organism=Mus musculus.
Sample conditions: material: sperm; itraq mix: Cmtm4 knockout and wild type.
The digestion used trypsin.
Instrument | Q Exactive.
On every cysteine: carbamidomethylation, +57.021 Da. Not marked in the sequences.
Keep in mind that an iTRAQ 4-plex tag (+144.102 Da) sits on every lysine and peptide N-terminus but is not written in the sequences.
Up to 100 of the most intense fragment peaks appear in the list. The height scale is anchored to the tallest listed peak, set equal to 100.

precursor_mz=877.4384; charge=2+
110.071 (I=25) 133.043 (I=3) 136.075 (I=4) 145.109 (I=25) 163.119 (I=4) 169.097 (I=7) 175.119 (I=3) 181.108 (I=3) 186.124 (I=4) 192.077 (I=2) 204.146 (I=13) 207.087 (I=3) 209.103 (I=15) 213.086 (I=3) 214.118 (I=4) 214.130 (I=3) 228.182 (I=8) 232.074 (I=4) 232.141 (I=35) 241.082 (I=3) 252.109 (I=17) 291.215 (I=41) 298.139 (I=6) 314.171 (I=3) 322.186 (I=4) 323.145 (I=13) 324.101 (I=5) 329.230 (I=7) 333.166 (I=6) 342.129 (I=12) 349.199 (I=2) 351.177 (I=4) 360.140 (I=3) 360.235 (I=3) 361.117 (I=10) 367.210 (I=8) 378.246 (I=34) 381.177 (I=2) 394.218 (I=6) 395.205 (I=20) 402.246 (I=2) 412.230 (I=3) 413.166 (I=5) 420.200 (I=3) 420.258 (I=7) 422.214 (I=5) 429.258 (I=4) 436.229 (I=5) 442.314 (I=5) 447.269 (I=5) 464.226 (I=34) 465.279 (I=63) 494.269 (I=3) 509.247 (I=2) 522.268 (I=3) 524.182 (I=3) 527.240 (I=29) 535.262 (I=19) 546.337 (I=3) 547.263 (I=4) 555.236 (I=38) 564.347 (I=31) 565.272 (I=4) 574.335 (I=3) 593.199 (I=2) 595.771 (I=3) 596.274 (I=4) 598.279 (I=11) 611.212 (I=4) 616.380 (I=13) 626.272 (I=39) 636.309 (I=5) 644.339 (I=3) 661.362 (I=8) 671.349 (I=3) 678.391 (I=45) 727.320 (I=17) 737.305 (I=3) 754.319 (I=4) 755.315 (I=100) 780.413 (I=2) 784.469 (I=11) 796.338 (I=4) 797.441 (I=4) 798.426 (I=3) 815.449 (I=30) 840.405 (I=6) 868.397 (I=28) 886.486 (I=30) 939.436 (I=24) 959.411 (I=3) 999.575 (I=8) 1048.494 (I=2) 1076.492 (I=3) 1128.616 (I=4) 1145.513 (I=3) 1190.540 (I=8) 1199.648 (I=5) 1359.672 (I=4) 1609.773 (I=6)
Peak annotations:
| m/z | ion |
|---|---|
| 291.215 | y1+ +K |
| 378.246 | y2+ +S |
| 465.279 | y3+ +S |
| 564.347 | y4+ +V |
| 678.391 | y5+ +N |
| 815.449 | y6+ +H |
| 886.486 | y7+ +A |
| 999.575 | y8+ +I |
| 1128.616 | y9+ +E |
| 1199.648 | y10+ +A |
| 1359.672 | y11+ +C |
| 232.141 | b1+ +S |
| 395.205 | b2+ +Y |
| 555.236 | b3+ +C |
| 626.272 | b4+ +A |
| 755.315 | b5+ +E |
| 868.397 | b6+ +I |
| 939.436 | b7+ +A |
| 1076.492 | b8+ +H |
| 1190.540 | b9+ +N |
| 595.771 | b9++ |
| 360.235 | y2-H2O+ |
| 447.269 | y3-H2O+ |
| 546.337 | y4-H2O+ |
| 661.362 | y5-NH3+ |
| 797.441 | y6-H2O+ |
| 798.426 | y6-NH3+ |
| 737.305 | b5-H2O+ |
| 204.146 | a1+ |
| 367.210 | a2+ |
| 527.240 | a3+ |
| 598.279 | a4+ |
| 727.320 | a5+ |
| 840.405 | a6+ |
| 1048.494 | a8+ |
| 181.108 | int AH-CO |
| 186.124 | int NV-CO |
| 209.103 | int AH |
| 214.118 | int NV |
| 232.074 | int CA |
| 252.109 | int HN |
| 314.171 | int AEI |
| 322.186 | int IAH |
| 323.145 | int AHN |
| 324.101 | int YC |
| 351.177 | int HNV |
| 361.117 | int CAE |
| 422.214 | int AHNV |
| 436.229 | int IAHN |
| 524.182 | int YCAE |
| 110.071 | imm. H |
| 133.043 | imm. C(cam) |
| 136.075 | imm. Y |
| 145.109 | intact tag |
| 596.274 | b9++ M+1 |
Shortlist:
1. SYCAEIAHNVSSK [0.99]
Precursor error: -4.9 ppm; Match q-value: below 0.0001; Source protein: Large ribosomal subunit protein eL32 (Rpl32, P62911); Location: 94-106; Taxon: Mus musculus; Neutral mass: 1752.862 Da; Order not fixed by the main ion series: none